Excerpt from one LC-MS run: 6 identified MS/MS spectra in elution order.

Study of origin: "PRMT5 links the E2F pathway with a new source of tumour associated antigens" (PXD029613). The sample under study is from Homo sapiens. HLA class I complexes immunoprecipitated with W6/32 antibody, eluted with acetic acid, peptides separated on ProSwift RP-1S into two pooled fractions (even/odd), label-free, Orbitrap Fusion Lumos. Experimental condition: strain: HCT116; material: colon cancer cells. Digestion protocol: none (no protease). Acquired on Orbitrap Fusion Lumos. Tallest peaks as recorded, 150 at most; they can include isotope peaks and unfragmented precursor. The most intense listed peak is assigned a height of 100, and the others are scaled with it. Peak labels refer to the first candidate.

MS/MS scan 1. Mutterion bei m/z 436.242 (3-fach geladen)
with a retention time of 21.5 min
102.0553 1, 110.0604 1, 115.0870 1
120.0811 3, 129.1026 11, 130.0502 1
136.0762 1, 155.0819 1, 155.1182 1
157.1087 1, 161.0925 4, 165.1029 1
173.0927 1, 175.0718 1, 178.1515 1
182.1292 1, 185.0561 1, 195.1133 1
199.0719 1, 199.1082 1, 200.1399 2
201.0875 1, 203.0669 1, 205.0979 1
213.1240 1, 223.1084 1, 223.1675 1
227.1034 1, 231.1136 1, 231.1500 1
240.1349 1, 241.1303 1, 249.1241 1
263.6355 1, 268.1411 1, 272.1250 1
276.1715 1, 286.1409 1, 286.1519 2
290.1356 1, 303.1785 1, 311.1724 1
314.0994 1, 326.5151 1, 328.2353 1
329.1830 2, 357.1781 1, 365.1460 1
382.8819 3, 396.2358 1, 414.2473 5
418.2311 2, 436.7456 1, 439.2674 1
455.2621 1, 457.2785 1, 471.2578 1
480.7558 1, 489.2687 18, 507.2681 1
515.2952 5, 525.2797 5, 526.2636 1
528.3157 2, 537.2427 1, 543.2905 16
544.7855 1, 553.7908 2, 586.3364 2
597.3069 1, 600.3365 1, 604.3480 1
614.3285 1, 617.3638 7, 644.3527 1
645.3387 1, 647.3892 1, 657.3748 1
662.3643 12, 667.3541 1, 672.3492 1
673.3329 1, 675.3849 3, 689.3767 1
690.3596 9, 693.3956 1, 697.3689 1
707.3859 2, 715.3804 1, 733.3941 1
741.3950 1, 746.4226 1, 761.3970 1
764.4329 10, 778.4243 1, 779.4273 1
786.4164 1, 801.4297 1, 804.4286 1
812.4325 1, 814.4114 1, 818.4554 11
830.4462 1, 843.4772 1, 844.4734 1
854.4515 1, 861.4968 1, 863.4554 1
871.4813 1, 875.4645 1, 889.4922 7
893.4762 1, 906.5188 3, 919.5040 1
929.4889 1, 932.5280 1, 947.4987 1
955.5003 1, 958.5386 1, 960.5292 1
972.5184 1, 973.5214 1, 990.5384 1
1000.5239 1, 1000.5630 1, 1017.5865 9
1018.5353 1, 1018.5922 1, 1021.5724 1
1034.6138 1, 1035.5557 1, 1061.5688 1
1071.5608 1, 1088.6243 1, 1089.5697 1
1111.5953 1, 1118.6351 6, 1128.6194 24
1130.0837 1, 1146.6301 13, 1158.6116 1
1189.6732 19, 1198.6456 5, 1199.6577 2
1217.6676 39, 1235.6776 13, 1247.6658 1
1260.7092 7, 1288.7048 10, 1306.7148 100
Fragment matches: y2 at 161.0925, y3 at 290.1356, y4 at 418.2311, y5 at 489.2687, y6 at 617.3638, y7 at 764.4329, y8 at 893.4762, y9 at 1021.5724, b2 at 286.1519, b3 at 414.2473, b4 at 543.2905, b5 at 690.3596, b6 at 818.4554, b7 at 889.4922, b8 at 1017.5865, b9 at 1146.6301, b10 at 1217.6676, y3-H2O at 272.1250, y5-H2O at 471.2578, y6-NH3 at 600.3365, y7-H2O at 746.4226, y8-H2O at 875.4645, b2-H2O at 268.1411, b3-H2O at 396.2358, b4-H2O at 525.2797, b4-NH3 at 526.2636, b4-NH3(2+) at 263.6355, b5-H2O at 672.3492, b5-NH3 at 673.3329, b6-NH3 at 801.4297, b7-H2O at 871.4813, b8-NH3 at 1000.5630, b9-H2O at 1128.6194, a4 at 515.2952, a5 at 662.3643, a7 at 861.4968, a9 at 1118.6351, a10 at 1189.6732, parent at 1306.7148, EA-CO internal at 173.0927, KA internal at 200.1399, EA internal at 201.0875, FK internal at 276.1715, AKE-H2O internal at 311.1724, KAK internal at 328.2353, AKE internal at 329.1830, KAKE internal at 457.2785, Imm-E at 102.0553, Imm-F at 120.0811, b8 13C at 1018.5922
Call: REKEFKAKEAA
Probability correct: 99%
Monoisotopic mass: 1305.7041 Da
Matched intensity: 79%
Neutral mass: 1305.704 Da

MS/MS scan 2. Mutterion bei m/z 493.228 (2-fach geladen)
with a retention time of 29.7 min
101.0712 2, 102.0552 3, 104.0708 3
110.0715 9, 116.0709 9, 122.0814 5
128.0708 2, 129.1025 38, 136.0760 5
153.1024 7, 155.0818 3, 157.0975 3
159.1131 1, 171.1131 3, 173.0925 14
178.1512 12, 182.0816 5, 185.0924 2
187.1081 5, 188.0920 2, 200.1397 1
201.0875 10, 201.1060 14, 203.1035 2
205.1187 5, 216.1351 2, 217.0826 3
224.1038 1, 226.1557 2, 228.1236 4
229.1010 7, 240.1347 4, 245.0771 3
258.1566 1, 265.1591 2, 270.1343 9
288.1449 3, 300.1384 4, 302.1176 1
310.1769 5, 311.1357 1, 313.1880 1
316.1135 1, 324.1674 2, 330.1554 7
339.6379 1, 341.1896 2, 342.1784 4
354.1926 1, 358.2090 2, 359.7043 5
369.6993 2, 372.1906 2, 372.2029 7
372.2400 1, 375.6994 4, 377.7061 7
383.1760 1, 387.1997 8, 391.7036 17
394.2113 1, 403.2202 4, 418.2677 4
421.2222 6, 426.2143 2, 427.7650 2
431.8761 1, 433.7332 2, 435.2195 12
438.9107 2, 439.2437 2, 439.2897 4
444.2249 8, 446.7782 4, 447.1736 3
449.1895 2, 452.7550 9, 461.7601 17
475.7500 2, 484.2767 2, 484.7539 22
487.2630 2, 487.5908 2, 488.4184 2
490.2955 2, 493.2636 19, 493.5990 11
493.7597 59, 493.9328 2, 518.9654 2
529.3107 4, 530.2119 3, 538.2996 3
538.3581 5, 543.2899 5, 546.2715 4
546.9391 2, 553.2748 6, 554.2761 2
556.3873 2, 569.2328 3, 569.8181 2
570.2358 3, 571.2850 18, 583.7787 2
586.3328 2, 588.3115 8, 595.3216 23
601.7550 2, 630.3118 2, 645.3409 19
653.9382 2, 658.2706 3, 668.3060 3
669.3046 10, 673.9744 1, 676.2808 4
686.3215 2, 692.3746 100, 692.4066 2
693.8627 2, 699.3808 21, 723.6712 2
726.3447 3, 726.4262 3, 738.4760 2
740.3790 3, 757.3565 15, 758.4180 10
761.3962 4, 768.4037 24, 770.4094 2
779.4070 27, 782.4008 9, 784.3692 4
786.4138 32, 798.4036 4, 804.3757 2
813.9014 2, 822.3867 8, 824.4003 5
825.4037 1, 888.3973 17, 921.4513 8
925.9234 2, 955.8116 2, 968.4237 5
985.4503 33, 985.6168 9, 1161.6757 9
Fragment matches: y1 at 182.0816, y2 at 310.1769, y5 at 686.3215, y6 at 757.3565, y7 at 888.3973, b2 at 229.1010, b3 at 300.1384, b4 at 447.1736, b6 at 676.2808, b7 at 804.3757, y5-H2O at 668.3060, y7-CH4SO at 824.4003, b4-CH4SO at 383.1760, b5-H2O at 530.2119, b6-H2O at 658.2706, b7-CH4SO at 740.3790, a2 at 201.1060, parent at 985.4503, Imm-Q at 101.0712, Imm-Y at 136.0760, y7-CH4SO 13C at 825.4037
Call: PMAM(ox)TQKY
Probability correct: 90%
Monoisotopic mass: 984.4409 Da
Matched intensity: 13%
Neutral mass: 984.441 Da

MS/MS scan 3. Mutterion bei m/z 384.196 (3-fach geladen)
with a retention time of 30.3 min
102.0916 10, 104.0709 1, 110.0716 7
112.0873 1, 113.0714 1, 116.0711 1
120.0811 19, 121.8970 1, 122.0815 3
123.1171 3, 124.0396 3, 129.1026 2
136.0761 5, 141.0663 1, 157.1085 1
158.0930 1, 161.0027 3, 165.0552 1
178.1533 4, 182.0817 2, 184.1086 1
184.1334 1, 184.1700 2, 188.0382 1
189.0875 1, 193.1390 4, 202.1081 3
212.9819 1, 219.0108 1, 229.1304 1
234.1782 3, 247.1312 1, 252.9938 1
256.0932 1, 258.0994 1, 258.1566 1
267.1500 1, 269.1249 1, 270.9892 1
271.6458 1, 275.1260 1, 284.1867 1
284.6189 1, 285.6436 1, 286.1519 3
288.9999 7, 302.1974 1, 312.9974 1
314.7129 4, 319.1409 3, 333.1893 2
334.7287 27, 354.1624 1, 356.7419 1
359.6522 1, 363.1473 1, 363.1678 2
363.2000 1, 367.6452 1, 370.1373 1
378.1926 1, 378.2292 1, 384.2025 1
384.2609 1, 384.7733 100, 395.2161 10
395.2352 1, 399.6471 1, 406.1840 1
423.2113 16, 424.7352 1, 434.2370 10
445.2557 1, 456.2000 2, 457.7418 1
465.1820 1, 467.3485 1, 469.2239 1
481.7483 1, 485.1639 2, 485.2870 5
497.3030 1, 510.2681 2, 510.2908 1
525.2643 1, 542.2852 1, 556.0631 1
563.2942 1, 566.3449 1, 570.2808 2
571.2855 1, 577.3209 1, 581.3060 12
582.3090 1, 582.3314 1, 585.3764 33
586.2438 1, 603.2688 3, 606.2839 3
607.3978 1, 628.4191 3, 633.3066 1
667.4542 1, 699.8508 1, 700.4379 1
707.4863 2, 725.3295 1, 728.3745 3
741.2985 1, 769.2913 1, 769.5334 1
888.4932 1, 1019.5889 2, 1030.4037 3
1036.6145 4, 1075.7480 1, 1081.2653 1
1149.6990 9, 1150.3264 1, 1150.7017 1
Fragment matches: y3 at 333.1893, y4 at 434.2370, y5 at 581.3060, y6 at 728.3745, b2 at 286.1519, b3 at 423.2113, b4 at 570.2808, b4(2+) at 285.6436, y2-NH3 at 229.1304, y3-H2O(2+) at 158.0930, y5-H2O at 563.2942, b2-NH3 at 269.1249, b3-NH3 at 406.1840, a2 at 258.1566, a3 at 395.2161, a4 at 542.2852, parent-H2O(3+) at 378.1926, Imm-H at 110.0716, Imm-R-NH3 at 112.0873, Imm-F at 120.0811, b4 13C at 571.2855, y5 13C at 582.3090
Call: REHFFTSRA
Probability correct: 99%
Monoisotopic mass: 1149.5679 Da
Matched intensity: 22%
Neutral mass: 1149.566 Da

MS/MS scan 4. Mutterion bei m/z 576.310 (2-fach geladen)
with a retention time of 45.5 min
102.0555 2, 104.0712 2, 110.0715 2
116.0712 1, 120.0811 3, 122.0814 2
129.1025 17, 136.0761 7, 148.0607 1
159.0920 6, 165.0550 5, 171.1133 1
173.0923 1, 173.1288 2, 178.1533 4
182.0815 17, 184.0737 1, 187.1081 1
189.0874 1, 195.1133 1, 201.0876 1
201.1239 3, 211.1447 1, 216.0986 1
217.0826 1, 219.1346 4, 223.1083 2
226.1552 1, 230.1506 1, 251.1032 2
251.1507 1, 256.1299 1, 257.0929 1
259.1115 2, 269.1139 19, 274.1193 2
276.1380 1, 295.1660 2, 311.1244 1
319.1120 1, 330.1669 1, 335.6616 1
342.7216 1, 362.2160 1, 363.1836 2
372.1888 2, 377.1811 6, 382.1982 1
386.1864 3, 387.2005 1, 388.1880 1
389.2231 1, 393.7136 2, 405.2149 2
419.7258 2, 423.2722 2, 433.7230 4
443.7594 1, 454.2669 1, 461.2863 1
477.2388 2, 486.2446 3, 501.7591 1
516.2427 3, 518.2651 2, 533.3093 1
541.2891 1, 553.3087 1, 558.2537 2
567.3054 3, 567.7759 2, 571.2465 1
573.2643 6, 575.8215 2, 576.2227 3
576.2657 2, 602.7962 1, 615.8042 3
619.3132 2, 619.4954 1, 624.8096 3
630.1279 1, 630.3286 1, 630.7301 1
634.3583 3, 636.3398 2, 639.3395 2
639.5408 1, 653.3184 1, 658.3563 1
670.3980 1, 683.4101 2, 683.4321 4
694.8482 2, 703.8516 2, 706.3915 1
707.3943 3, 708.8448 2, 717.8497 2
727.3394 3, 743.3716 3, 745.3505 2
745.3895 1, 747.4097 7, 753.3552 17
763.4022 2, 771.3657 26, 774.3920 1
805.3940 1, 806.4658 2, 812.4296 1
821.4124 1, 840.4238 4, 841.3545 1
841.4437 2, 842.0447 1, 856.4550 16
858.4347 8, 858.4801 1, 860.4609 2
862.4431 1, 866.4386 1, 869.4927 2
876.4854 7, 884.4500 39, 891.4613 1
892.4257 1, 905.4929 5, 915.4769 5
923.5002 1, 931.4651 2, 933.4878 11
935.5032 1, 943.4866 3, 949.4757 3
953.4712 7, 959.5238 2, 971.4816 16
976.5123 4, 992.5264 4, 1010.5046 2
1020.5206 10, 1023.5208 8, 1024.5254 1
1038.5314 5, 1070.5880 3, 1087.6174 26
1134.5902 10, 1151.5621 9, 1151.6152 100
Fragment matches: y2 at 219.1346, y3 at 405.2149, y4 at 533.3093, y5 at 634.3583, y6 at 763.4022, y7 at 876.4854, y8 at 1023.5208, b2 at 276.1380, b3 at 389.2231, b4 at 518.2651, b5 at 619.3132, b6 at 747.4097, b7 at 933.4878, b8 at 1020.5206, y2-H2O at 201.1239, y3-H2O at 387.2005, y6-H2O at 745.3895, y7-H2O at 858.4801, y8-CH4SO at 959.5238, b2-NH3 at 259.1115, b4-CH4SO at 454.2669, b6-CH4SO at 683.4101, b7-CH4SO at 869.4927, b7-H2O at 915.4769, b8-H2O(2+) at 501.7591, a7 at 905.4929, a8 at 992.5264, parent-H2O(2+) at 567.3054, parent at 1151.6152, Imm-E at 102.0555, Imm-W at 159.0920, y8 13C at 1024.5254
Call: KM(ox)LETKWSL
Probability correct: 90%
Monoisotopic mass: 1150.6056 Da
Matched intensity: 32%
Neutral mass: 1150.605 Da
Apparently also in the isolation window: RTEEGPTLSY, charge 2, m/z 576.78; its peaks: y1 at 182.0815, y2 at 269.1139, y3 at 382.1982, b4 at 516.2427, b5 at 573.2643, b7 at 771.3657, b8 at 884.4500, b9 at 971.4816

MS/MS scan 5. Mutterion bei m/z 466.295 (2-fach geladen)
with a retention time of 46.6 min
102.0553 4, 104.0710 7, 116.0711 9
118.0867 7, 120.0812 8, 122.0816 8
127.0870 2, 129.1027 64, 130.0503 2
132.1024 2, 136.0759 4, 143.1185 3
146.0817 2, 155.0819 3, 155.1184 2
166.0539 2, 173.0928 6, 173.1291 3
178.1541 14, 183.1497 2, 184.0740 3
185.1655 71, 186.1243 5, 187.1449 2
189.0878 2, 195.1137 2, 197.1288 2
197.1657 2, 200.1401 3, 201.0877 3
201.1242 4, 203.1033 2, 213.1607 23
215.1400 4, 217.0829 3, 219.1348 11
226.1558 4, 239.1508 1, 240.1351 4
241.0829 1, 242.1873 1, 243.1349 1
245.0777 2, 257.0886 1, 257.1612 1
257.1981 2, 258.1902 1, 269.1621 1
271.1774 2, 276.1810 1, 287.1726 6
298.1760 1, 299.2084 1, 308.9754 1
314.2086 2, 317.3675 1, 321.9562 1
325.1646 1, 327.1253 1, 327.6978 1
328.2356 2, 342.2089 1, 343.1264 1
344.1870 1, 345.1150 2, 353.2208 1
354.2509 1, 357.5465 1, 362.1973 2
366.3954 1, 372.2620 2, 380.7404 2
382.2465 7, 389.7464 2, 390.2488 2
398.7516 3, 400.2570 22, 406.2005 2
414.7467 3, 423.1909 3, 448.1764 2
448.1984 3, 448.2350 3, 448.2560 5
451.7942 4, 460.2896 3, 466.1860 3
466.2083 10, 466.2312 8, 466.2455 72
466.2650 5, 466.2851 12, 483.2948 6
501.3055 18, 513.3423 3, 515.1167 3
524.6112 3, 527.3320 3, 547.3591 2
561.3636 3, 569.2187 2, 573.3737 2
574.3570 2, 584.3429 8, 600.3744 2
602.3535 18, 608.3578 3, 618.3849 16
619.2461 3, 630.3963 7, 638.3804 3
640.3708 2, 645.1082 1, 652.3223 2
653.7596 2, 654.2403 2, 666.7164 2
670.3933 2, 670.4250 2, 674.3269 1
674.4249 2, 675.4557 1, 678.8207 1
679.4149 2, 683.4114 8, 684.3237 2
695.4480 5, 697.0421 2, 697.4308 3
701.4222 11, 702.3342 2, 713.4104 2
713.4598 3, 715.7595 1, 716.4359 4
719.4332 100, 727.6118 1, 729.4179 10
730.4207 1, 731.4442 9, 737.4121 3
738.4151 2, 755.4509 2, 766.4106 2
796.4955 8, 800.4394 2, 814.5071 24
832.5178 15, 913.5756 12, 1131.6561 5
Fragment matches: y1 at 118.0867, y2 at 219.1348, y5 at 561.3636, y6 at 618.3849, y7 at 719.4332, y8 at 832.5178, b2 at 213.1607, b3 at 314.2086, b7 at 713.4598, b8 at 814.5071, y2-H2O at 201.1242, y6-H2O at 600.3744, y7-H2O at 701.4222, b4-H2O at 353.2208, b7-H2O at 695.4480, b8-H2O at 796.4955, b8-H2O(2+) at 398.7516, a2 at 185.1655, GK internal at 186.1243, LT-CO internal at 187.1449, LT-H2O internal at 197.1288, TT internal at 203.1033, LT internal at 215.1400, KL internal at 242.1873, TGK-H2O internal at 269.1621, TGK internal at 287.1726, GKL internal at 299.2084, LTGK internal at 400.2570
Call: VLTGKLTTV
Probability correct: 99%
Monoisotopic mass: 930.5750 Da
Matched intensity: 39%
Neutral mass: 930.575 Da

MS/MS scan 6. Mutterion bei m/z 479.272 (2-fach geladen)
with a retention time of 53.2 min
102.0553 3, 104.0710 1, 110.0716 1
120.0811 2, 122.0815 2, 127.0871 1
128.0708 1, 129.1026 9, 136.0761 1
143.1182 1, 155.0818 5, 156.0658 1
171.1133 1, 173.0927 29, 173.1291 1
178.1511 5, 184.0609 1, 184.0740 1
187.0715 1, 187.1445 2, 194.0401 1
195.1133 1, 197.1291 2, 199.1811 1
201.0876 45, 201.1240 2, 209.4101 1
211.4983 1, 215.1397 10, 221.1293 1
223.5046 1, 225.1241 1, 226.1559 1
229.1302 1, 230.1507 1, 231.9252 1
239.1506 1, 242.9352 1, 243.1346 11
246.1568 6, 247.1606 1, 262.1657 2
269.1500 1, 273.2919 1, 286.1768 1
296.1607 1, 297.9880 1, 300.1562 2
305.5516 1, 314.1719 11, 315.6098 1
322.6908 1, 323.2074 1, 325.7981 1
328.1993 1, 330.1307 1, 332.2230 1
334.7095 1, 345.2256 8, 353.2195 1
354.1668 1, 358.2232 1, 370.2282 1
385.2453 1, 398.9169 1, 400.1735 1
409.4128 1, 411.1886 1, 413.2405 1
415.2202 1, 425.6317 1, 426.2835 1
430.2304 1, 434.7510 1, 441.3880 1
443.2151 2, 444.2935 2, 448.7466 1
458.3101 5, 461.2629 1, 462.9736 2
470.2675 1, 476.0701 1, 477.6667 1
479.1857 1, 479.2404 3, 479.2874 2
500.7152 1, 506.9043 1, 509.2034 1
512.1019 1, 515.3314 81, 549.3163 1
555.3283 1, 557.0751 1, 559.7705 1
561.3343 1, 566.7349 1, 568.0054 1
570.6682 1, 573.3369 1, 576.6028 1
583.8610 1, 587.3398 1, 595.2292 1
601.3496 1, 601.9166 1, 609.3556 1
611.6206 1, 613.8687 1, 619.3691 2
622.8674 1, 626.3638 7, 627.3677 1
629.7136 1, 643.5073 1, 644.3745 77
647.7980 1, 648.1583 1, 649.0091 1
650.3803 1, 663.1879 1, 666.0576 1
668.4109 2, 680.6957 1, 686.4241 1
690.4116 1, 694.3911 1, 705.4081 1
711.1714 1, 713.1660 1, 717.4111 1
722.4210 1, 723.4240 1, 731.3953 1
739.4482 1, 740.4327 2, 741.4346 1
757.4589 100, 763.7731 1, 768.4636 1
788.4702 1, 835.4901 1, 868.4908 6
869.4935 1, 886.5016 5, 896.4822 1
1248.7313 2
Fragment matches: y2 at 246.1568, y3 at 345.2256, y4 at 458.3101, y5 at 515.3314, y6 at 644.3745, y6(2+) at 322.6908, y7 at 757.4589, y8 at 886.5016, b2 at 201.0876, b3 at 314.1719, b4 at 443.2151, b8 at 868.4908, b8(2+) at 434.7510, y2-NH3 at 229.1302, y3-NH3 at 328.1993, y6-H2O at 626.3638, y7-H2O at 739.4482, y7-NH3 at 740.4327, y7-H2O(2+) at 370.2282, b3-H2O at 296.1607, a2 at 173.0927, a3 at 286.1768, a4 at 415.2202, parent-H2O(2+) at 470.2675, GL-CO internal at 143.1182, GL internal at 171.1133, EG internal at 187.0715, EL-CO internal at 215.1397, EL-H2O internal at 225.1241, EL internal at 243.1346, LEG internal at 300.1562, LEGL internal at 413.2405, GLVR internal at 426.2835, Imm-E at 102.0553, y2 13C at 247.1606, y6-H2O 13C at 627.3677, y7-NH3 13C at 741.4346, b8 13C at 869.4935
Call: AELEGLVRA
Probability correct: 99%
Monoisotopic mass: 956.5291 Da
Matched intensity: 78%
Neutral mass: 956.529 Da